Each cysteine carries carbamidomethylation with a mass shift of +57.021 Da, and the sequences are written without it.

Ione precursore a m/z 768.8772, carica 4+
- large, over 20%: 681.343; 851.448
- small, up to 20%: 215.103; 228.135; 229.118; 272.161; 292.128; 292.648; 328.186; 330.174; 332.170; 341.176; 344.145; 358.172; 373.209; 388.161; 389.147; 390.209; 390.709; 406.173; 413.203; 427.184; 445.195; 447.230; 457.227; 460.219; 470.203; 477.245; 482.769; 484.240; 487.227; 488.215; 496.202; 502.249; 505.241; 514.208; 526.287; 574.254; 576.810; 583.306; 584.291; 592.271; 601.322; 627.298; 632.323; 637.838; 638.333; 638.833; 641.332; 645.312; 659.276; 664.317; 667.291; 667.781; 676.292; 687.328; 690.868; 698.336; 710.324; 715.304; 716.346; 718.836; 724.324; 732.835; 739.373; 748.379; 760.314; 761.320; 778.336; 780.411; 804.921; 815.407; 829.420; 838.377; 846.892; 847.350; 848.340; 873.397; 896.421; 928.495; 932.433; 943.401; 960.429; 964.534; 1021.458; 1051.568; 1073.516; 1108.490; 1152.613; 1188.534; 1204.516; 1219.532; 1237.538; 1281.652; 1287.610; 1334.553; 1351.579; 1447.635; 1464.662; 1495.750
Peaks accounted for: {"int. DV": 215.103, "int. NI": 228.135, "int. ID": 229.118, "int. SLA": 272.161, "b3": 292.128, "y6++": 292.648, "int. IDV": 328.186, "y7-H2O++": 332.170, "y7++": 341.176, "int. DVE": 344.145, "int. GSNV": 358.172, "int. TSLA": 373.209, "b4-H2O": 388.161, "b4-NH3": 389.147, "y4": 390.209, "y8++": 390.709, "b4": 406.173, "int. DVET": 445.195, "y5": 447.230, "int. IDVE": 457.227, "a5": 477.245, "y10++": 482.769, "b5-H2O": 487.227, "b5-NH3": 488.215, "b5": 505.241, "y11++": 526.287, "y12++": 576.810, "y6": 584.291, "b6": 592.271, "y13-H2O++": 632.323, "y13++": 641.332, "y7-NH3": 664.317, "b13-H2O++": 667.291, "b13-NH3++": 667.781, "b13++": 676.292, "y7": 681.343, "y14++": 690.868, "b14-NH3++": 724.324, "b14++": 732.835, "y15-H2O++": 739.373, "y15++": 748.379, "b8": 778.336, "y8": 780.411, "y16++": 804.921, "b16-NH3++": 838.377, "b16++": 846.892, "y9": 851.448, "b17++": 896.421, "y10": 964.534, "b10": 1021.458, "y11": 1051.568, "b11": 1108.490, "y12": 1152.613, "b12-H2O": 1219.532, "b12": 1237.538, "y13": 1281.652, "b13-NH3": 1334.553, "b13": 1351.579, "b14-NH3": 1447.635, "b14": 1464.662, "y15": 1495.750}
Putative IDs:
1. FGSNVSGEKDSENIIDVETSLAVPHGGGTR 99%
Modified residues: none; Molecular formula: C129H206N38O49; Precursor mass error: +0.0 ppm; Share of listed intensity explained: 77%; Cleavages seen: 22 of 29; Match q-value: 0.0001; Measured neutral mass: 3071.480 Da

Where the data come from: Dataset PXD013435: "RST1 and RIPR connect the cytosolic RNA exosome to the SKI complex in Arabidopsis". Origin (species): Arabidopsis thaliana. Protease: trypsin. Acquisition was done on Q Exactive.